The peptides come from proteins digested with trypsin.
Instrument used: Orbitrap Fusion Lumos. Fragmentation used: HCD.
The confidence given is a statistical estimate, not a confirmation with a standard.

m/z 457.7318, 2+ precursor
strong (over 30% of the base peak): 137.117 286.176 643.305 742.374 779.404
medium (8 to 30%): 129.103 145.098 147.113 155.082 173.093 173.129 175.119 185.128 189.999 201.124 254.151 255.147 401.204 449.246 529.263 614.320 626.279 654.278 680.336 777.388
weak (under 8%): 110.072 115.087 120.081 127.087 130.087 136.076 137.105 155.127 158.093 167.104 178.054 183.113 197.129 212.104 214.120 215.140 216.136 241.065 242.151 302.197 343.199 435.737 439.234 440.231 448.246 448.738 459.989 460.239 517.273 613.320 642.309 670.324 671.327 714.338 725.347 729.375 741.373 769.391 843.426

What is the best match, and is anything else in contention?
ATVNQDTR[+10.0083]
Confidence in the match: 99%

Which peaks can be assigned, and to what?
| m/z | ion |
|---|---|
| 145.10 | a2 |
| 155.08 | b2-H2O |
| 173.09 | b2 |
| 173.13 | int. TV-CO |
| 183.11 | int. TV-H2O |
| 185.13 | y1 |
| 201.12 | int. TV |
| 214.12 | int. VN |
| 254.15 | b3-H2O |
| 286.18 | y2 |
| 401.20 | y3 |
| 529.26 | y4 |
| 626.28 | y5-NH3 |
| 643.31 | y5 |
| 725.35 | y6-NH3 |
| 742.37 | y6 |
| 843.43 | y7 |